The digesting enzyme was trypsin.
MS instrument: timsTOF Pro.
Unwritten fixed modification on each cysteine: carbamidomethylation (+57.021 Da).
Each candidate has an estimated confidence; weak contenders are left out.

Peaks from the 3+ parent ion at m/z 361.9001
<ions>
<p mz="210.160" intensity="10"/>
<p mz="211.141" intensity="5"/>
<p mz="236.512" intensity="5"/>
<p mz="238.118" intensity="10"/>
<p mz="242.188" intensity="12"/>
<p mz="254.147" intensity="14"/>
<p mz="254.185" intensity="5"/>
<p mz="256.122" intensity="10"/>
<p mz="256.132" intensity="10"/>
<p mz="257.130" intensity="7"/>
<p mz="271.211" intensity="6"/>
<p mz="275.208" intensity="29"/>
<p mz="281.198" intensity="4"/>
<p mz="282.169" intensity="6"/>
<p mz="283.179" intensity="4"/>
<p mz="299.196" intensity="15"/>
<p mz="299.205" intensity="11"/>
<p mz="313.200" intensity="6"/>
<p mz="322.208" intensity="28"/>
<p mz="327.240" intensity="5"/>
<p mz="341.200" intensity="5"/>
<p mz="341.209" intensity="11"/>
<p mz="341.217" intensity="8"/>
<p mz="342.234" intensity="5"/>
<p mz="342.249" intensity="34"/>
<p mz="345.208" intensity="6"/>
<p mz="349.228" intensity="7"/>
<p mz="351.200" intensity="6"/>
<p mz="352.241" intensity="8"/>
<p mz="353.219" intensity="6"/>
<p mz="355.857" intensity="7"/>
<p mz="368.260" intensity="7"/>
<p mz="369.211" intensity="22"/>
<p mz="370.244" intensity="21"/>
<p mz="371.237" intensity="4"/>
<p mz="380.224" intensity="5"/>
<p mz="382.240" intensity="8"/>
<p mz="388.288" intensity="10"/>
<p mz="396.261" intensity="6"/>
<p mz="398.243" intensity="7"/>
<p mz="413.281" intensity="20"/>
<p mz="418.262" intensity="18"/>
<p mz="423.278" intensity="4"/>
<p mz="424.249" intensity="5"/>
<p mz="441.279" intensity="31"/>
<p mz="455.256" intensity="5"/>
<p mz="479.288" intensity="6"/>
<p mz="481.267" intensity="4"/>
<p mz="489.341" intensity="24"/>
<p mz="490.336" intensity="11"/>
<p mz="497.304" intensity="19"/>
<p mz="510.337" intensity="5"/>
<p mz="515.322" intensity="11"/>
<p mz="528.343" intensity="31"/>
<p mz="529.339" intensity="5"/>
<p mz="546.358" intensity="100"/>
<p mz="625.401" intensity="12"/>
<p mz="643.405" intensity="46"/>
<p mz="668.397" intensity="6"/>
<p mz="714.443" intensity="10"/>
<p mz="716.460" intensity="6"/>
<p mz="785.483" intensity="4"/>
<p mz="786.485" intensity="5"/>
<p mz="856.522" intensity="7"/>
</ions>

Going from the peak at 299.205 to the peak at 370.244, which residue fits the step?
Gap of 71.039 observed, consistent with residue mass 71.037 for alanine (A).

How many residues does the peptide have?
11 residues long.

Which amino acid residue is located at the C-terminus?
Lysine (K).

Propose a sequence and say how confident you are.
- KVAAAPGTLKK (99%)

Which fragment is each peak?
y2 (275.208), y3 (388.288), y4 (489.341), y5 (546.358), y6 (643.405), y6(2+) (322.208), y7 (714.443), y8 (785.483), y9 (856.522), b3 (299.205), b4 (370.244), b5 (441.279), y5-H2O (528.343), y5-NH3 (529.339), y6-H2O (625.401), y6-H2O(2+) (313.200), b2-H2O (210.160), b2-NH3 (211.141), b3-H2O (281.198), b4-H2O (352.241), b4-NH3 (353.219), b5-H2O (423.278), b5-NH3 (424.249), a3 (271.211), a4 (342.249), a5 (413.281), PGTL internal (369.211), PGTLK internal (497.304)

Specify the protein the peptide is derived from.
Large ribosomal subunit protein uL30 (rCG_30479, A6JFB7), residues 10 to 20 (not unique: other genes encoding it, 2).

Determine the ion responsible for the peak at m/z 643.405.
It is y6 at m/z 643.405: the last 6 residues (PGTLKK), charge 1+.

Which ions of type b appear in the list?
b3, b4 and b5.

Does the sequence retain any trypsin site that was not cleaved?
Yes; the enzyme missed 2, after K1 and K10.